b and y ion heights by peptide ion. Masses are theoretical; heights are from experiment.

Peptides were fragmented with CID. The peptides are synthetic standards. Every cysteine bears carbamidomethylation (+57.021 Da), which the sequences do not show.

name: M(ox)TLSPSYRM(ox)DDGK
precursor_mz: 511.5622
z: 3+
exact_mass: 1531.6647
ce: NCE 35
mzs: [147.113, 160.084, 204.134, 249.090, 291.115, 319.161, 362.174, 369.166, 449.206, 476.731, 494.214, 542.740, 546.259, 550.249, 581.224, 586.256, 607.763, 633.291, 642.798, 665.276, 693.322, 693.787, 737.325, 796.355, 900.388, 1084.473]
intensities: [5, 2, 259, 205, 2, 87, 103, 15, 189, 65, 225, 467, 11, 3, 14, 744, 41, 86, 999, 289, 230, 230, 7, 5, 2, 2]
assignment: ["y1", "y3 2+", "y2", "b2", "y5 2+", "y3", "b3", "y6 2+", "b4", "b8 2+", "y8 2+", "y9 2+", "b5", "b9 2+", "y5", "y10 2+", "b10 2+", "b6", "y11 2+", "b11 2+", "y12 2+", "b12 2+", "y6", "b7", "y7", "y9"]

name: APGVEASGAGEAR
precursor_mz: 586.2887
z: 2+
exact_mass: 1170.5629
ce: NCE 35
mzs: [169.097, 175.119, 226.119, 246.156, 280.643, 324.159, 325.187, 359.678, 375.199, 424.199, 432.220, 454.230, 473.733, 502.244, 503.257, 525.267, 550.770, 560.279, 612.299, 647.311, 669.320, 718.348, 740.357, 797.379, 847.390, 926.421, 946.459, 997.458, 1003.480, 1100.533]
intensities: [11, 10, 92, 177, 13, 5, 188, 1, 19, 6, 137, 176, 3, 7, 83, 97, 801, 313, 48, 532, 29, 639, 55, 12, 999, 139, 85, 19, 288, 6]
assignment: ["b2", "y1", "b3", "y2", "y6 2+", "y7 2+", "b4", "y8 2+", "y3", "y9 2+", "y4", "b5", "y10 2+", "y11 2+", "y5", "b6", "y12 2+", "y6", "b7", "y7", "b8", "y8", "b9", "b10", "y9", "b11", "y10", "b12", "y11", "y12"]

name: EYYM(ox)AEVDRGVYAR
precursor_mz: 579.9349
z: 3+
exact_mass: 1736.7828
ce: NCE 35
mzs: [175.119, 205.113, 246.156, 254.648, 283.158, 293.113, 361.209, 409.219, 418.722, 456.177, 468.257, 508.288, 532.778, 565.309, 568.296, 587.248, 603.212, 615.758, 641.814, 674.249, 721.410, 723.346, 746.824, 782.343, 803.292, 804.877, 902.360, 1017.387, 1230.510, 1492.641]
intensities: [9, 2, 19, 4, 13, 15, 64, 226, 250, 13, 436, 41, 228, 123, 999, 18, 8, 12, 380, 12, 22, 238, 14, 10, 6, 7, 9, 1, 1, 1]
assignment: ["y1", "y3 2+", "y2", "y4 2+", "y5 2+", "b2", "y6 2+", "y3", "y7 2+", "b3", "y8 2+", "y4", "y9 2+", "y5", "y10 2+", "b9 2+", "b4", "b10 2+", "y11 2+", "b5", "y6", "y12 2+", "b12 2+", "b13 2+", "b6", "y13 2+", "b7", "b8", "b10", "b12"]

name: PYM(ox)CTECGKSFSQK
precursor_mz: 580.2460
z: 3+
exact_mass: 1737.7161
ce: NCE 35
mzs: [255.140, 261.123, 275.171, 298.656, 362.203, 362.703, 391.214, 408.159, 471.229, 509.272, 535.750, 568.189, 572.217, 586.274, 596.304, 615.733, 666.290, 669.237, 689.267, 724.399, 732.783, 739.807, 781.420, 796.813, 798.280, 821.339, 941.451, 958.310, 1015.332, 1070.494, 1143.427, 1171.541, 1230.459, 1331.572, 1377.527, 1464.559, 1478.607]
intensities: [2, 144, 16, 3, 43, 43, 50, 105, 218, 62, 32, 120, 77, 20, 200, 29, 389, 42, 37, 55, 72, 999, 122, 67, 119, 541, 68, 33, 24, 16, 10, 13, 3, 9, 1, 2, 1]
assignment: ["y4 2+", "b2", "y2", "y5 2+", "y3", "y6 2+", "y7 2+", "b3", "y8 2+", "y4", "y9 2+", "b4", "b9 2+", "y10 2+", "y5", "b10 2+", "y11 2+", "b5", "b11 2+", "y6", "b12 2+", "y12 2+", "y7", "b13 2+", "b6", "y13 2+", "y8", "b7", "b8", "y9", "b9", "y10", "b10", "y11", "b11", "b12", "y12"]

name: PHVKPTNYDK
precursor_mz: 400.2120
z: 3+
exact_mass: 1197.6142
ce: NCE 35
mzs: [147.113, 213.105, 231.645, 235.119, 262.140, 270.127, 280.171, 330.695, 334.187, 369.177, 425.203, 433.224, 462.282, 469.248, 482.759, 526.762, 539.246, 551.288, 559.335, 640.294, 660.383, 737.346, 774.426, 865.441, 937.489, 964.510]
intensities: [155, 4, 29, 971, 29, 10, 33, 24, 110, 298, 92, 148, 69, 69, 510, 999, 87, 943, 11, 47, 11, 607, 7, 77, 1, 9]
assignment: ["y1", "y3 2+", "b4 2+", "b2", "y2", "y4 2+", "b5 2+", "b6 2+", "b3", "y6 2+", "y3", "y7 2+", "b4", "b8 2+", "y8 2+", "b9 2+", "y4", "y9 2+", "b5", "y5", "b6", "y6", "b7", "y7", "b8", "y8"]

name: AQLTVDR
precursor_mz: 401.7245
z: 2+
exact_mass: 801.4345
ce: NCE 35
mzs: [175.119, 200.103, 290.146, 302.177, 313.187, 366.206, 389.214, 414.235, 490.262, 513.303, 603.346, 628.330, 731.405]
intensities: [16, 495, 29, 10, 227, 37, 75, 34, 403, 12, 999, 14, 2]
assignment: ["y1", "b2", "y2", "y5 2+", "b3", "y6 2+", "y3", "b4", "y4", "b5", "y5", "b6", "y6"]

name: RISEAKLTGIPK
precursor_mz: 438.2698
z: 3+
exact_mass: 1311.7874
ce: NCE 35
mzs: [147.113, 244.166, 258.163, 270.192, 279.156, 314.705, 343.203, 357.224, 357.250, 378.753, 399.745, 414.271, 450.269, 478.780, 478.792, 486.267, 515.319, 522.308, 535.322, 557.304, 578.850, 583.848, 628.403, 685.399, 756.498, 798.483, 899.531, 956.552, 956.578, 1043.609, 1069.636]
intensities: [29, 239, 3, 14, 4, 33, 15, 48, 48, 35, 154, 999, 26, 24, 24, 537, 210, 20, 215, 240, 11, 20, 229, 128, 6, 15, 3, 6, 6, 1, 1]
assignment: ["y1", "y2", "y5 2+", "b2", "b5 2+", "y6 2+", "b6 2+", "b3", "y3", "y7 2+", "b7 2+", "y4", "b8 2+", "b9 2+", "y9 2+", "b4", "y5", "y10 2+", "b10 2+", "b5", "y11 2+", "b11 2+", "y6", "b6", "y7", "b7", "b8", "b9", "y9", "y10", "b10"]

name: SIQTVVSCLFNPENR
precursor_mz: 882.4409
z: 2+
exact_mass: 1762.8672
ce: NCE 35
mzs: [289.162, 329.182, 418.204, 430.230, 445.230, 515.257, 525.245, 529.298, 568.761, 618.296, 628.366, 629.300, 715.398, 718.354, 776.369, 875.429, 889.453, 988.513, 1049.483, 1135.582, 1136.515, 1235.584, 1249.625, 1334.652, 1346.677, 1435.700, 1475.720, 1563.758, 1589.763]
intensities: [66, 16, 13, 17, 2, 999, 3, 55, 17, 3, 67, 677, 91, 39, 253, 2, 84, 112, 263, 256, 497, 321, 487, 18, 9, 24, 25, 3, 21]
assignment: ["y2", "b3", "y3", "b4", "y7 2+", "y4", "y8 2+", "b5", "y9 2+", "y10 2+", "b6", "y5", "b7", "y12 2+", "y6", "b8", "y7", "b9", "y8", "b10", "y9", "y10", "b11", "y11", "b12", "y12", "b13", "y13", "b14"]

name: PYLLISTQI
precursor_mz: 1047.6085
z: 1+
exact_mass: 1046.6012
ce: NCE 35
mzs: [361.208, 374.207, 448.240, 487.292, 561.324, 600.376, 674.408, 687.408, 787.492, 788.455, 916.514, 950.556]
intensities: [8, 352, 19, 658, 92, 940, 79, 338, 88, 116, 999, 11]
assignment: ["y3", "b3", "y4", "b4", "y5", "b5", "y6", "b6", "y7", "b7", "b8", "y8"]

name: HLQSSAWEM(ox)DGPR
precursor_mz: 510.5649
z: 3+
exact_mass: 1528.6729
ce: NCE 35
mzs: [165.100, 175.119, 190.108, 222.614, 233.624, 251.150, 272.172, 277.140, 296.131, 312.659, 329.193, 360.653, 379.209, 405.698, 444.220, 453.692, 466.241, 470.220, 489.211, 543.737, 553.273, 576.243, 591.255, 601.251, 624.310, 629.761, 640.272, 678.288, 696.814, 720.298, 810.389, 906.377, 939.432, 977.415, 1064.447, 1086.467, 1151.479, 1258.516]
intensities: [4, 58, 3, 6, 73, 28, 350, 79, 129, 42, 371, 320, 72, 458, 641, 972, 126, 572, 712, 270, 170, 110, 647, 202, 999, 556, 30, 63, 24, 501, 406, 155, 99, 22, 1, 1, 1, 3]
assignment: ["y3 2+", "y1", "b3 2+", "y4 2+", "b4 2+", "b2", "y2", "b5 2+", "y5 2+", "b6 2+", "y3", "y6 2+", "b3", "b7 2+", "y4", "y7 2+", "b4", "b8 2+", "y8 2+", "b9 2+", "b5", "y10 2+", "y5", "b10 2+", "b6", "b11 2+", "y11 2+", "b12 2+", "y12 2+", "y6", "b7", "y7", "b8", "y8", "y9", "b9", "y10", "b11"]

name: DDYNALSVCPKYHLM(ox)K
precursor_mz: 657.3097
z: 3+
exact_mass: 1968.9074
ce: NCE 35
mzs: [204.120, 231.061, 294.148, 354.181, 394.124, 407.232, 418.228, 466.755, 508.167, 544.291, 546.770, 579.205, 596.304, 632.287, 639.820, 692.289, 696.362, 707.354, 731.881, 779.321, 782.348, 788.902, 835.449, 838.891, 870.434, 878.389, 912.408, 927.948, 932.502, 1038.420, 1092.533, 1135.472, 1263.567]
intensities: [2, 40, 3, 3, 47, 3, 4, 38, 54, 21, 172, 206, 165, 11, 819, 69, 999, 5, 659, 23, 16, 675, 76, 15, 555, 13, 8, 10, 19, 6, 4, 1, 1]
assignment: ["y3 2+", "b2", "y2", "y5 2+", "b3", "y3", "y6 2+", "y7 2+", "b4", "y4", "y8 2+", "b5", "y9 2+", "b11 2+", "y10 2+", "b6", "y11 2+", "y5", "y12 2+", "b7", "b13 2+", "y13 2+", "y6", "b14 2+", "y14 2+", "b8", "b15 2+", "y15 2+", "y7", "b9", "y8", "b10", "b11"]

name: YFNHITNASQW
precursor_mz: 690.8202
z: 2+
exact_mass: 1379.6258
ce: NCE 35
mzs: [205.097, 311.139, 333.156, 420.188, 425.182, 478.733, 481.230, 491.225, 524.746, 535.754, 562.241, 588.775, 605.268, 609.289, 675.325, 706.315, 776.373, 819.400, 890.416, 956.458, 961.453, 1048.485, 1070.501, 1176.543, 1217.570]
intensities: [85, 6, 185, 268, 8, 12, 76, 105, 119, 84, 84, 999, 143, 11, 223, 70, 208, 23, 208, 8, 856, 412, 49, 536, 4]
assignment: ["y1", "b2", "y2", "y3", "b3", "y8 2+", "b8 2+", "y4", "b9 2+", "y9 2+", "b4", "b10 2+", "y5", "y10 2+", "b5", "y6", "b6", "y7", "b7", "y8", "b8", "b9", "y9", "b10", "y10"]

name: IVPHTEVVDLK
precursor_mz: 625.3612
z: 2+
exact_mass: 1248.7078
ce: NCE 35
mzs: [213.160, 260.197, 310.213, 339.184, 375.224, 438.253, 447.271, 470.759, 474.292, 495.766, 519.285, 548.319, 552.308, 568.819, 573.361, 677.362, 702.403, 776.430, 803.451, 875.499, 940.510, 990.525, 1037.563, 1103.609, 1136.631]
intensities: [10, 44, 1, 1, 3, 1, 4, 11, 3, 1, 999, 3, 1, 13, 5, 2, 5, 3, 27, 4, 8, 42, 110, 5, 1]
assignment: ["b2", "y2", "b3", "b6 2+", "y3", "b8 2+", "b4", "y8 2+", "y4", "b9 2+", "y9 2+", "b5", "b10 2+", "y10 2+", "y5", "b6", "y6", "b7", "y7", "b8", "y8", "b9", "y9", "b10", "y10"]